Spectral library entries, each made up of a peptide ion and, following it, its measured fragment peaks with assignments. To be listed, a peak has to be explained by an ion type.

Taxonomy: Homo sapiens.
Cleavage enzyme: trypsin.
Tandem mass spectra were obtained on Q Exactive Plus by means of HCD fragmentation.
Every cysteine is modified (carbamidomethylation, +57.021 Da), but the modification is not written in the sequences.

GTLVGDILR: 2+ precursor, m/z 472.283
mz=129.102 int=4 int. VG-CO
mz=131.082 int=9 a2
mz=141.066 int=7 b2-H2O
mz=157.097 int=2 int. VG
mz=158.092 int=3 y1-NH3
mz=159.077 int=6 b2
mz=175.119 int=23 y1
mz=185.165 int=18 int. LV-CO
mz=187.144 int=3 int. TL-CO
mz=213.160 int=5 int. LV
mz=215.139 int=3 int. TL
mz=227.177 int=3 int. IL
mz=244.166 int=3 a3
mz=254.150 int=41 b3-H2O
mz=271.176 int=5 y2-NH3
mz=272.161 int=7 b3
mz=286.141 int=5 int. GDI
mz=288.203 int=6 y2
mz=343.235 int=2 a4
mz=371.232 int=3 b4
mz=401.287 int=32 y3
mz=516.314 int=8 y4
mz=556.310 int=2 y5-NH3
mz=573.336 int=100 y5
mz=672.404 int=56 y6
mz=785.488 int=13 y7
Posterior probability: 0.99

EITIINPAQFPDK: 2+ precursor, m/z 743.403
mz=101.071 int=24 imm Q
mz=102.056 int=25 a1
mz=120.081 int=71 imm F
mz=129.102 int=68 y1-H2O
mz=130.086 int=31 y1-NH3
mz=147.113 int=69 y1
mz=215.139 int=100 a2
mz=225.123 int=86 b2-H2O
mz=243.133 int=41 b2
mz=297.157 int=31 int. PAQ
mz=326.171 int=79 b3-H2O
mz=344.181 int=31 b3
mz=359.195 int=41 y3
mz=411.197 int=17 int. NPAQ
mz=439.254 int=35 b4-H2O
mz=444.225 int=22 int. PAQF
mz=506.264 int=38 y4
mz=802.402 int=70 y7
mz=916.447 int=43 y8
mz=1029.535 int=35 y9
Posterior probability: 0.99

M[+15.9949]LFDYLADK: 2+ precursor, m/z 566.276
mz=120.081 int=26 imm F
mz=129.103 int=23 y1-H2O
mz=130.087 int=15 y1-NH3
mz=136.076 int=36 imm Y
mz=147.113 int=24 y1
mz=197.128 int=7 b2-CH4SO
mz=233.132 int=100 a2
mz=235.107 int=3 int. FD-CO
mz=244.130 int=4 y2-H2O
mz=249.160 int=4 int. YL-CO
mz=251.103 int=3 int. DY-CO
mz=261.127 int=19 b2
mz=262.140 int=24 y2
mz=263.103 int=6 int. FD
mz=277.155 int=6 int. YL
mz=279.097 int=9 int. DY
mz=300.155 int=4 int. LAD
mz=333.177 int=32 y3
mz=344.197 int=6 b3-CH4SO
mz=348.191 int=2 int. YLA
mz=376.188 int=3 int. LFD
mz=392.182 int=8 int. DYL
mz=408.195 int=6 b3
mz=426.166 int=19 int. FDY
mz=446.262 int=19 y4
mz=463.218 int=8 int. DYLA
mz=534.275 int=6 precursor-CH4SO^2
mz=539.250 int=9 int. LFDY
mz=609.323 int=24 y5
mz=622.285 int=5 b5-CH4SO
mz=706.338 int=4 y6-H2O
mz=724.351 int=22 y6
mz=871.421 int=43 y7
mz=984.498 int=8 y8
Posterior probability: 0.99

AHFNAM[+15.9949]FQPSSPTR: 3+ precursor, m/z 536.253
mz=101.071 int=15 imm Q
mz=110.072 int=23 imm H
mz=120.081 int=75 imm F
mz=175.119 int=17 y1
mz=185.092 int=6 int. PS
mz=209.104 int=15 b2
mz=276.134 int=7 int. FQ
mz=322.672 int=8 y6^2
mz=344.647 int=8 b6^2
mz=356.192 int=5 y3-NH3
mz=373.220 int=7 y3
mz=443.223 int=4 y4-NH3
mz=460.252 int=8 y4
mz=470.213 int=8 b4
mz=541.253 int=37 b5
mz=547.284 int=14 y5
mz=624.288 int=7 b6-CH4SO
mz=626.328 int=6 y6-H2O
mz=644.337 int=100 y6
mz=688.287 int=30 b6
mz=755.372 int=8 y7-NH3
mz=835.358 int=4 b7
Posterior probability: 0.99

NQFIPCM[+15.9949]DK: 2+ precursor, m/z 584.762
mz=101.071 int=24 imm Q
mz=120.081 int=70 imm F
mz=129.103 int=100 y1-H2O
mz=130.086 int=34 y1-NH3
mz=147.113 int=51 y1
mz=226.082 int=14 b2-NH3
mz=243.109 int=32 b2
mz=390.176 int=17 b3
mz=409.177 int=7 y3
mz=602.262 int=32 y5-CH4SO
mz=666.257 int=48 y5
mz=715.349 int=8 y6-CH4SO
Posterior probability: 0.98